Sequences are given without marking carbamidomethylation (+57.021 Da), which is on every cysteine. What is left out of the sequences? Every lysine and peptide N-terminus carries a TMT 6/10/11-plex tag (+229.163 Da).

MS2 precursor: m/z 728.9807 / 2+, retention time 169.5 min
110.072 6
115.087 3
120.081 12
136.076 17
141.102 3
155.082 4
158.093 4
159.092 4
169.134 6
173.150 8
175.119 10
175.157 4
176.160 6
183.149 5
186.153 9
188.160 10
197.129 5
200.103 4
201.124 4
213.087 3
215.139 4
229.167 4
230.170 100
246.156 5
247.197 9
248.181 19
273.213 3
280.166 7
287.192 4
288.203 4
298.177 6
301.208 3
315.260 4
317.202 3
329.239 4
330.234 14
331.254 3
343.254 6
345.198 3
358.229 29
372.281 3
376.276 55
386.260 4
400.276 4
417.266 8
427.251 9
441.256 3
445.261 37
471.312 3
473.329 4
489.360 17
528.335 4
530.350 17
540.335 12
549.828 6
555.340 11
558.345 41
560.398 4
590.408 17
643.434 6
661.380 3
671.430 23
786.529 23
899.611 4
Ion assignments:
* 230.170 = whole tag
* 376.276 = y1
* 558.345 = b3
* 445.261 = b2
* 358.229 = b1
* 671.430 = b4
* 786.529 = y5
* 530.350 = a3
* 590.408 = y3
* 489.360 = y2
* 330.234 = a1
* 540.335 = b3-H2O
* 427.251 = b2-H2O
* 417.266 = a2
* 280.166 = internal PVT-H2O
* 643.434 = a4
* 169.134 = internal PV-CO
* 298.177 = internal PVT
* 197.129 = internal PV
* 201.124 = internal SL
* 899.611 = y6
* 215.139 = internal TI
Peptide: QSLLPVTIK (99%)
Calculated monoisotopic mass: 1455.9430 Da | Bonds covered: 7 of 8 | Precursor neutral mass: 1455.947 Da | Order taken from the database: P5-V6

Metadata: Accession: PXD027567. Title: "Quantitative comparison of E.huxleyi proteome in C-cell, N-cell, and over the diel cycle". This one is from Emiliania huxleyi. The enzyme used for digestion was trypsin. Instrument: Q Exactive HF; fragmentation: HCD.